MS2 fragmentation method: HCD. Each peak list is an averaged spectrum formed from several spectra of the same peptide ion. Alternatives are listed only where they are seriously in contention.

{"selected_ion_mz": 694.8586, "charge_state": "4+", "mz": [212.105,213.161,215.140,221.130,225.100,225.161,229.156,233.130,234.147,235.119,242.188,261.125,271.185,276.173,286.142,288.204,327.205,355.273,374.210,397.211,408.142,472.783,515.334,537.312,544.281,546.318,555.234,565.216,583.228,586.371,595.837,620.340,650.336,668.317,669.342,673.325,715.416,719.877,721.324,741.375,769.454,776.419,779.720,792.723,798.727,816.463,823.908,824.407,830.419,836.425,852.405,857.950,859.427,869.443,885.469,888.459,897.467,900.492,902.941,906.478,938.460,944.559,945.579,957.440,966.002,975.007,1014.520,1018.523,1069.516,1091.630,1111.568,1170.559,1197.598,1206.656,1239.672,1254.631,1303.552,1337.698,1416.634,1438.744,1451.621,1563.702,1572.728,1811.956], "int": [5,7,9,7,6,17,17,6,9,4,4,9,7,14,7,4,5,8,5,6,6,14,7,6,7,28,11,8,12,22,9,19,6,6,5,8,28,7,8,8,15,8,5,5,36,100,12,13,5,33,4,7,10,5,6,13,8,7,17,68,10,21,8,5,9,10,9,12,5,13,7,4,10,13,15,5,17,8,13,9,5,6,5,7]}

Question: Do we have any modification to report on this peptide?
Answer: No, none to report.

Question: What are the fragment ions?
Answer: 288.204 (y2), 515.334 (y4), 586.371 (y5), 715.416 (y6), 816.463 (y7), 944.559 (y8), 472.783 (y8^2), 1091.630 (y9), 546.318 (y9^2), 1206.656 (y10), 1337.698 (y11), 1438.744 (y12), 719.877 (y12^2), 776.419 (y13^2), 857.950 (y14^2), 1811.956 (y15), 906.478 (y15^2), 975.007 (y16^2), 650.336 (y16^3), 1018.523 (y17^2), 1111.568 (y18^2), 779.720 (y19^3), 1197.598 (y20^2), 798.727 (y20^3), 836.425 (y21^3), 869.443 (y22^3), 888.459 (y23^3), 792.723 (b21^3), 830.419 (b22^3), 897.467 (y15-H2O^2), 966.002 (y16-H2O^2), 537.312 (b6-H2O), 242.188 (a3), 213.161 (internal VL), 215.140 (internal LT), 225.100 (internal SH), 233.130 (internal PY-CO), 235.119 (internal HP), 261.125 (internal PY), 276.173 (internal FK), 286.142 (internal LGD), 327.205 (internal GVLG), 374.210 (internal PYL), 721.324 (internal PYLTMD), 945.579 (y8 13C)

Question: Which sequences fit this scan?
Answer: LGVLGDWSHPYLTMDFKTEANIIR
Confidence: 99%

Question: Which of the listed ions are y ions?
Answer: y2, y4, y5, y6, y7, y8, y9, y10, y11, y12, y13, y14, y15, y16, y17, y18, y19, y20, y21, y22 and y23.

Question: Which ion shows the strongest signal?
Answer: That peak, m/z 816.463, is y7: the last 7 residues (TEANIIR), charge 1+.